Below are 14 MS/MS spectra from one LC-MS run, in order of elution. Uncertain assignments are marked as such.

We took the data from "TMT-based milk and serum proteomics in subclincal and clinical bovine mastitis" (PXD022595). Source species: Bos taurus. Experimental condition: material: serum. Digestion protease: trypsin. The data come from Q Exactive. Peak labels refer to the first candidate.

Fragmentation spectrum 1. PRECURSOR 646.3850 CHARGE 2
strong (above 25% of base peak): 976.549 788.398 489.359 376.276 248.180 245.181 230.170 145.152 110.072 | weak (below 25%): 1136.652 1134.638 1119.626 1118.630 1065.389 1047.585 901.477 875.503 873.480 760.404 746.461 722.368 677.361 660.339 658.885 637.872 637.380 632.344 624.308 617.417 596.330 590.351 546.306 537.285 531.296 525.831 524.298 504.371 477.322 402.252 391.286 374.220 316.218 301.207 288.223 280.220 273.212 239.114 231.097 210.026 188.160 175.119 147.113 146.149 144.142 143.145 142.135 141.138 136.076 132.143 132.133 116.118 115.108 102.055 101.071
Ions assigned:
y1	376.276
y2	489.359
y4	617.417
y5	746.461
b3	546.306
parent-H2O^2	637.380
parent-NH3^2	637.872
imm(Q)	101.071
imm(E)	102.055
whole tag	230.170
Best hit: [TMT6plex]-TSQEGALK[TMT6plex]
P(correct): 55%

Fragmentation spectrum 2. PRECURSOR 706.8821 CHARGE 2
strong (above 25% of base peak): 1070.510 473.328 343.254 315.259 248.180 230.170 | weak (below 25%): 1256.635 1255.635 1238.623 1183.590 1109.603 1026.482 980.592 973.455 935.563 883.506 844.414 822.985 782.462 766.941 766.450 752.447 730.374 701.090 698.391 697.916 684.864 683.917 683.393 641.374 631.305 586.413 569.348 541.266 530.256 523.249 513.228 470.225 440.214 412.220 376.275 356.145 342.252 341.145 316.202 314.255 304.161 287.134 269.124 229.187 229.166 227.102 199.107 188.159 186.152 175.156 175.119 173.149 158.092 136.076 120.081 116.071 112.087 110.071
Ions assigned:
y1	175.119
y2	304.161
y4	530.256
y5	631.305
y6	730.374
y7	844.414
y8	973.455
y9	1070.510
b1	343.254
b3	569.348
b4	683.393
b5	782.462
b6	883.506
b8	1109.603
y1-NH3	158.092
y2-NH3	287.134
y4-NH3	513.228
a1	315.259
internal PEN	341.145
internal PEE	356.145
internal NVTP	412.220
internal PENV	440.214
imm(R-NH3)	112.087
whole tag	230.170
Best hit: [TMT6plex]-LPENVTPEER
P(correct): 99%
PTMs: a TMT 6/10/11-plex tag on the N-terminus
Elemental formula: C58[13C]4H102N15[15N]O21
Error: -1.0 ppm
Matched intensity: 60%
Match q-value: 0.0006
From protein: Serpin A3-8 (SERPINA3-8, A6QPQ2)

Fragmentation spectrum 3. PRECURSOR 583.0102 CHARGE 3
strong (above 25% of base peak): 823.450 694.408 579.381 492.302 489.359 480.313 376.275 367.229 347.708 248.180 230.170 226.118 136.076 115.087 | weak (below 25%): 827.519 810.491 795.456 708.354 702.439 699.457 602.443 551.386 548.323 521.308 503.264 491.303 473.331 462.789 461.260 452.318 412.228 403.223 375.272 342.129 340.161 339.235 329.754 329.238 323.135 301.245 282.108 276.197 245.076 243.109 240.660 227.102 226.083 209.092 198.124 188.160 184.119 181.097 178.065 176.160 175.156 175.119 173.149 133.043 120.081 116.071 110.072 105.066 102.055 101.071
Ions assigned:
y1	376.275
y2	489.359
y3	602.443
y4	699.457
y5	827.519
y6^2	462.789
b1	367.229
b1^2	184.119
b2	480.313
b2^2	240.660
b3	579.381
b4	694.408
b4^2	347.708
b5	823.450
b5^2	412.228
y5-NH3	810.491
b5-H2O^2	403.223
a1	339.235
a2	452.318
a3	551.386
a5	795.456
internal PQ-CO	198.124
internal EP-H2O	209.092
internal QN[Ammonia-loss]	226.083
internal PQ	226.118
internal EP	227.102
internal DE	245.076
internal PQN[Ammonia-loss]	323.135
internal DEP	342.129
imm(Q)	101.071
imm(E)	102.055
imm(H)	110.072
whole tag	230.170
Best hit: [TMT6plex]-HLVDEPQN[Ammonia-loss]LIK[TMT6plex]
P(correct): 70%

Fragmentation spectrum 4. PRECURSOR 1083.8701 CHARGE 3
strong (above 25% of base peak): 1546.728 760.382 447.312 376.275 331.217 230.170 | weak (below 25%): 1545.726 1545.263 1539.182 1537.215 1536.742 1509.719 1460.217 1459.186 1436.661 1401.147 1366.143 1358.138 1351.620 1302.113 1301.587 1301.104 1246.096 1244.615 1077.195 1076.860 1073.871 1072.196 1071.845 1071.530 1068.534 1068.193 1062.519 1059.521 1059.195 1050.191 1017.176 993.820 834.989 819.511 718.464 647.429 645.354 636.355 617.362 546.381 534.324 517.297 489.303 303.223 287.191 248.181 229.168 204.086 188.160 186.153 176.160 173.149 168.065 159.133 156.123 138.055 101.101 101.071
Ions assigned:
y1	376.275
y2	447.312
y3	546.381
y4	647.429
y5	718.464
y6	819.511
b1	331.217
b2	517.297
b3	645.354
b4	760.382
a1	303.223
a2	489.303
a3	617.362
internal DYK[TMT6plex]	636.355
imm(Q)	101.071
whole tag	230.170
Best hit: [TMT6plex]-TWQDCDYK[TMT6plex]DSAQAATGQCTATVAK[TMT6plex]
P(correct): 90%
PTMs: a TMT 6/10/11-plex tag on the N-terminus, a TMT 6/10/11-plex tag on K8 and a TMT 6/10/11-plex tag on K24
Elemental formula: C130[13C]12H224N33[15N]3O46S2
Error: -5.1 ppm
Matched intensity: 52%
From protein: Kininogen-2 (KNG2, P01045)

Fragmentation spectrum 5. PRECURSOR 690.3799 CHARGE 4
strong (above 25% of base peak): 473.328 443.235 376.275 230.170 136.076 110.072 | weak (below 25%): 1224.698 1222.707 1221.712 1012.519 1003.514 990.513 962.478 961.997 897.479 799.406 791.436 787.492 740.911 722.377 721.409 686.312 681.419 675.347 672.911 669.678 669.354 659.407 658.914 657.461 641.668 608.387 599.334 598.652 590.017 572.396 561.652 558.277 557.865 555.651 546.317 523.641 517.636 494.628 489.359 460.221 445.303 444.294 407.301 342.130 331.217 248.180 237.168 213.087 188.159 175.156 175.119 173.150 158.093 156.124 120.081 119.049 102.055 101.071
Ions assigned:
y1	175.119
y4	443.235
y6	686.312
y7	799.406
y8	962.478
b3^2	407.301
b6^2	557.865
b7^2	608.387
b8^2	672.911
b9^3	494.628
b10^3	523.641
b11^3	561.652
b17^3	791.436
y1-NH3	158.093
imm(Q)	101.071
imm(E)	102.055
imm(H)	110.072
imm(Y)	136.076
whole tag	230.170
Best hit: [TMT6plex]-K[TMT6plex]LISVDTEHSNIYLQN[Deamidated]GPNR picked at isotope +1
P(correct): 35%

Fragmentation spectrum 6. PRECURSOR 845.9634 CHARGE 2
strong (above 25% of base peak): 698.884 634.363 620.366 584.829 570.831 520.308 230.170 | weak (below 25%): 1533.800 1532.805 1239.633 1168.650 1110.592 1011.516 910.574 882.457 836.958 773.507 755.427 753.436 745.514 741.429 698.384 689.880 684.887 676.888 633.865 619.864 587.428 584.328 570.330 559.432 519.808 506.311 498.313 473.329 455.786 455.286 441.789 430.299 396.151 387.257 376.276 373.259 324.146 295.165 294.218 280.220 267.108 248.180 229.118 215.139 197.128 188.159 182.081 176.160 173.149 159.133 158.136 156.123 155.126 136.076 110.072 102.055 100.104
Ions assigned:
y1	182.081
y2	295.165
b1	587.428
b2	773.507
b3	910.574
b4^2	520.308
b5	1168.650
b5^2	584.829
b6^2	634.363
b7^2	698.884
b8^2	755.427
b7-H2O^2	689.880
a1	559.432
a2	745.514
parent-H2O^2	836.958
internal EV	229.118
internal HE	267.108
internal WH	324.146
internal HEE	396.151
imm(E)	102.055
imm(H)	110.072
imm(Y)	136.076
whole tag	230.170
Best hit: [TMT6plex]-K[TMT6plex]WHEEVEIY
P(correct): 99%
PTMs: a TMT 6/10/11-plex tag on the N-terminus and a TMT 6/10/11-plex tag on K1
Elemental formula: C74[13C]8H121N15[15N]2O21
Error: -0.6 ppm
Matched intensity: 58%
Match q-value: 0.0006
From protein: Apolipoprotein A-I (APOA1, P15497)

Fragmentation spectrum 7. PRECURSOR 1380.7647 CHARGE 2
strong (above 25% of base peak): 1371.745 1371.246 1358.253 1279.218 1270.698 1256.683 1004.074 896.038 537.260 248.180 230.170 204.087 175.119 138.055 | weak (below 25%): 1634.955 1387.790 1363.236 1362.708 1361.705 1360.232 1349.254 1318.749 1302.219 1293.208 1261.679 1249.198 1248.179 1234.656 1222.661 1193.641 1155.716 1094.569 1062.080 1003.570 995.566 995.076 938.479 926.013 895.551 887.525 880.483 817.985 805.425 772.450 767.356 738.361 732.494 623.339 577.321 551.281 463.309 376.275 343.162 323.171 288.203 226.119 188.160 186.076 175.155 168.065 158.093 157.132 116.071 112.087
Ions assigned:
y1	175.119
y2	288.203
y4	732.494
y5	895.551
y7	1155.716
b18^2	1293.208
y1-NH3	158.093
y9-H2O	1387.790
y10-H2O^2	772.450
y12-H2O^2	880.483
parent-H2O^2	1371.246
parent-NH3^2	1371.745
internal PPQ	323.171
internal PPQLD	551.281
imm(R-NH3)	112.087
whole tag	230.170
Best hit: [TMT6plex]-TTPPQLDTDRSYFLYSK[TMT6plex]LR picked at isotope +1
P(correct): 70%

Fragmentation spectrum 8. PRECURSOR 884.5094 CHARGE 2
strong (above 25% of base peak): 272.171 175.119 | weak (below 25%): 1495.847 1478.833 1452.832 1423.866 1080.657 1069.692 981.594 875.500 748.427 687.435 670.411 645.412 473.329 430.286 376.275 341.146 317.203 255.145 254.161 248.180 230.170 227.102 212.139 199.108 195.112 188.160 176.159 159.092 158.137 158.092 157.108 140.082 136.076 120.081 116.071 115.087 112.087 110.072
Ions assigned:
y1	175.119
y2	272.171
b1	317.203
b2	430.286
b4	687.435
b11	1495.847
b11^2	748.427
y1-H2O	157.108
y1-NH3	158.092
y2-H2O	254.161
y2-NH3	255.145
b4-NH3	670.411
b7-NH3	981.594
b8-NH3	1080.657
b11-NH3	1478.833
parent-NH3^2	875.500
imm(R-NH3)	112.087
imm(W)	159.092
whole tag	230.170
Best hit: [TMT6plex]-SLTRPLTVPWDPR picked at isotope +1
P(correct): 85%
PTMs: a TMT 6/10/11-plex tag on the N-terminus
Elemental formula: C78[13C]4H132N21[15N]O21
Matched intensity: 80%
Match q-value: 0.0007

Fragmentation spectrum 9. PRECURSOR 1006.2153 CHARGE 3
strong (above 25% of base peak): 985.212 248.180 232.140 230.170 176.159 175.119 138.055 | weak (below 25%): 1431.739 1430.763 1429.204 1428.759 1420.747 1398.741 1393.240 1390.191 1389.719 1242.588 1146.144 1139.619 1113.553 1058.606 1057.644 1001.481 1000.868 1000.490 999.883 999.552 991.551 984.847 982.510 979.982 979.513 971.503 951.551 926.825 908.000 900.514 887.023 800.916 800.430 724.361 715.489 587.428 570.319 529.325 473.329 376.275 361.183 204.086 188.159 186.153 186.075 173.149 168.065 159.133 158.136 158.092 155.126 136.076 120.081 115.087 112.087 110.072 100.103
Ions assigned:
y1	175.119
y2	232.140
y3	361.183
y6	724.361
y8	1000.490
y9	1113.553
y10	1242.588
y11^2	800.430
y14^2	979.513
b1	587.428
b2	715.489
b5	1057.644
b5^2	529.325
b9^2	887.023
b10^2	951.551
b13^2	1146.144
b18^2	1420.747
y1-NH3	158.092
b8-NH3	1398.741
parent-H2O^3	999.552
parent-NH3^3	999.883
imm(R-NH3)	112.087
imm(F)	120.081
imm(Y)	136.076
whole tag	230.170
Best hit: [TMT6plex]-K[TMT6plex]QVQDQTEK[TMT6plex]ELFESYIEGR picked at isotope +2
P(correct): 99%
PTMs: a TMT 6/10/11-plex tag on the N-terminus, a TMT 6/10/11-plex tag on K1 and a TMT 6/10/11-plex tag on K9
Elemental formula: C125[13C]12H219N30[15N]3O42
Matched intensity: 42%
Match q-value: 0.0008
From protein: Prothrombin (F2, P00735)

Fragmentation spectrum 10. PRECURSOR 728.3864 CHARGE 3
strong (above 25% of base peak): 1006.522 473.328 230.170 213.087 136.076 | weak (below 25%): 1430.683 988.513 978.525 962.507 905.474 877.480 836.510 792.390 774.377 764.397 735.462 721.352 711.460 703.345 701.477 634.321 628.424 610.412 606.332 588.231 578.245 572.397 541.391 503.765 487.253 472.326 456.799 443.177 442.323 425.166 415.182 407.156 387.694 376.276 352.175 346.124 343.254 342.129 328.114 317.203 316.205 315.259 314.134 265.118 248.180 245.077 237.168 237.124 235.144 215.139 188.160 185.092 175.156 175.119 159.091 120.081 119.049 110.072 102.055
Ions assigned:
y1	376.276
y2	473.328
y2^2	237.168
y3	572.397
y4	735.462
y5	836.510
b2	487.253
b3	634.321
b4	721.352
b5	792.390
b6	905.474
b7	1006.522
b4-H2O	703.345
b5-H2O	774.377
b7-H2O	988.513
b11-H2O	1430.683
a3	606.332
a5	764.397
a6	877.480
a7	978.525
internal PD-CO	185.092
internal PD	213.087
internal LT	215.139
internal TY-CO	237.124
internal DE	245.077
internal TY	265.118
internal TPD	314.134
internal DET-H2O	328.114
internal PDE	342.129
internal DET	346.124
internal TPDE	443.177
imm(E)	102.055
imm(F)	120.081
imm(Y)	136.076
whole tag	230.170
Best hit: [TMT6plex]-PC[Carbamidomethyl]FSALTPDETYVPK[TMT6plex]
P(correct): 99%
PTMs: a TMT 6/10/11-plex tag on the N-terminus, carbamidomethylation on C2 and a TMT 6/10/11-plex tag on K15
Elemental formula: C94[13C]8H157N19[15N]2O29S
Error: -0.6 ppm
Matched intensity: 76%
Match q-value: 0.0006
From protein: Albumin (ALB, P02769)

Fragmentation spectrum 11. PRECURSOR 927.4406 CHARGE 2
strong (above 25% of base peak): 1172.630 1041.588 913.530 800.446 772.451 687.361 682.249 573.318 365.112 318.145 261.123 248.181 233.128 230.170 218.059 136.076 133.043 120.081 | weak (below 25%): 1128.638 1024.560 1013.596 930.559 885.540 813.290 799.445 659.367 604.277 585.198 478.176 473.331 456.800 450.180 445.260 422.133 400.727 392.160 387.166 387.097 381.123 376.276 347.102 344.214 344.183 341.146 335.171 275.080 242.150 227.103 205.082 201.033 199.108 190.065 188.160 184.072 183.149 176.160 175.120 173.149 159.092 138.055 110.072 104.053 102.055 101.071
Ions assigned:
y2	205.082
y3	365.112
y4	422.133
y5	585.198
y6	682.249
y7	813.290
b1	344.214
b2	445.260
b3	573.318
b4	687.361
b5	800.446
b6	913.530
b7	1041.588
b8	1172.630
y3-H2O	347.102
b7-NH3	1024.560
a4	659.367
a5	772.451
a6	885.540
a7	1013.596
internal GC[Carbamidomethyl]-CO	190.065
internal GC[Carbamidomethyl]	218.059
internal PY-CO	233.128
internal LQ	242.150
internal PY	261.123
internal GC[Carbamidomethyl]G	275.080
internal PYG	318.145
internal YGC[Carbamidomethyl]	381.123
internal PYGC[Carbamidomethyl]	478.176
imm(Q)	101.071
imm(E)	102.055
imm(M)	104.053
imm(C(cam))	133.043
imm(Y)	136.076
whole tag	230.170
Best hit: [TMT6plex]-NTQNLLQMPYGC[Carbamidomethyl]GE
P(correct): 99%
PTMs: a TMT 6/10/11-plex tag on the N-terminus and carbamidomethylation on C12
Elemental formula: C75[13C]4H125N20[15N]O26S2
Error: +0.9 ppm
Matched intensity: 73%
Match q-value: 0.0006
From protein: Alpha-2-macroglobulin (A2M, Q7SIH1)

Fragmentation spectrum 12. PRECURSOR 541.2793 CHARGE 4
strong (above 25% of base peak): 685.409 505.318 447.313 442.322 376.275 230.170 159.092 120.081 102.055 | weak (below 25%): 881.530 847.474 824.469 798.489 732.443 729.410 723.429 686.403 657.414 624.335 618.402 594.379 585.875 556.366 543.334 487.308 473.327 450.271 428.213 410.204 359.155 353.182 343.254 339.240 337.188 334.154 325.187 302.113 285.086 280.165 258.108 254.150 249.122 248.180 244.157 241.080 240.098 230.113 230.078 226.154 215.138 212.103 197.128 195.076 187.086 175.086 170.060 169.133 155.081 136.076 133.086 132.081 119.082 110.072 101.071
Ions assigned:
y1	376.275
y2	505.318
y3	618.402
y4	732.443
y5	847.474
b2	258.108
b4	428.213
b6	624.335
y2-H2O	487.308
y2-H2O^2	244.157
b2-H2O	240.098
b2-NH3	241.080
b3-H2O	353.182
b4-H2O	410.204
a1	102.055
a2	230.113
internal GP	155.081
internal PV-CO	169.133
internal PV	197.128
internal DN	230.078
internal GPV	254.150
internal WD	302.113
internal FW	334.154
internal TQE	359.155
imm(Q)	101.071
imm(F)	120.081
imm(W)	159.092
whole tag	230.170
Best hit: EQLGPVTQEFWDNLEK[TMT6plex]
P(correct): 99%
PTMs: a TMT 6/10/11-plex tag on K16
Elemental formula: C95[13C]4H149N22[15N]O31
Error: -0.6 ppm
Matched intensity: 63%
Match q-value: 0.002
From protein: Apolipoprotein A-I (APOA1, P15497)

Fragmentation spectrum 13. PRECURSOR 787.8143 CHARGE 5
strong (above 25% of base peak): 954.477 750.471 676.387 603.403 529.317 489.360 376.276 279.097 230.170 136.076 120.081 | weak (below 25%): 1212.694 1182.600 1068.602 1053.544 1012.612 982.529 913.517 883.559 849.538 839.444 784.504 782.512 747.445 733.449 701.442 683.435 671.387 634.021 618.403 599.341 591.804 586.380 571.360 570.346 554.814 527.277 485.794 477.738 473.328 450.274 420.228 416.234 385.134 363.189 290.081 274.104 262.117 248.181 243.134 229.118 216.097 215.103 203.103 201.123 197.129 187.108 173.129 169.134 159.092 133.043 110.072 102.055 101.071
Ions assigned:
y1	376.276
y2	489.360
y3	603.403
y4	750.471
y5	849.538
b2	416.234
b3	529.317
b4	676.387
b5	839.444
b6	954.477
b7	1053.544
y3-NH3	586.380
y4-NH3	733.449
internal VT-CO	173.129
internal DV-CO	187.108
internal VT	201.123
internal DV	215.103
internal TN	216.097
internal DL	229.118
internal LE	243.134
internal FN	262.117
internal ASD	274.104
internal YD	279.097
internal C[Carbamidomethyl]E	290.081
internal PK[TMT6plex]D	570.346
imm(E)	102.055
imm(F)	120.081
imm(C(cam))	133.043
imm(Y)	136.076
whole tag	230.170
Best hit: [TMT6plex]-ADLFYDVEASDLETPK[TMT6plex]DIVTNC[Carbamidomethyl]EVFNLK[TMT6plex] picked at isotope +2
P(correct): 60%
Competing matches: [TMT6plex]-ADLFYDVEASDLETPK[TMT6plex]DIVTN[Deamidated]C[Carbamidomethyl]EVFNLK[TMT6plex] picked at isotope +1 [30%]
Either deamidation, or the instrument picked a heavier isotope.

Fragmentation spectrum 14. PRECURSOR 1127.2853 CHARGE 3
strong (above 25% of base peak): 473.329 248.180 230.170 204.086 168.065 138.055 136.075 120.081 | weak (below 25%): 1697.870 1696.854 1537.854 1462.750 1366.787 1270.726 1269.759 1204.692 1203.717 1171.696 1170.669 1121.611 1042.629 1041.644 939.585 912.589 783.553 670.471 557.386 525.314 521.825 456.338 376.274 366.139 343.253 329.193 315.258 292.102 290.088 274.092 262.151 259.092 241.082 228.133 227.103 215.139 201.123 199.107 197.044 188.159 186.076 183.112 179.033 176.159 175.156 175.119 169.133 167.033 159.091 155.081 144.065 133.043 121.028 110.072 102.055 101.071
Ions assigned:
y1	175.119
y3	329.193
y5	525.314
y7	939.585
y9	1203.717
y10	1366.787
y24^2	1462.750
b1	343.253
b2	456.338
b3	557.386
b4	670.471
b5	783.553
b6	912.589
b7	1041.644
b8	1170.669
b9	1269.759
a1	315.258
parent-NH3^3	1121.611
imm(E)	102.055
imm(C(cam))	133.043
imm(Y)	136.075
whole tag	230.170
Best hit: [TMT6plex]-IITILEEEVQ[Deamidated]VSVC[Carbamidomethyl]GLYTYGK[TMT6plex]PVPGR
P(correct): 30%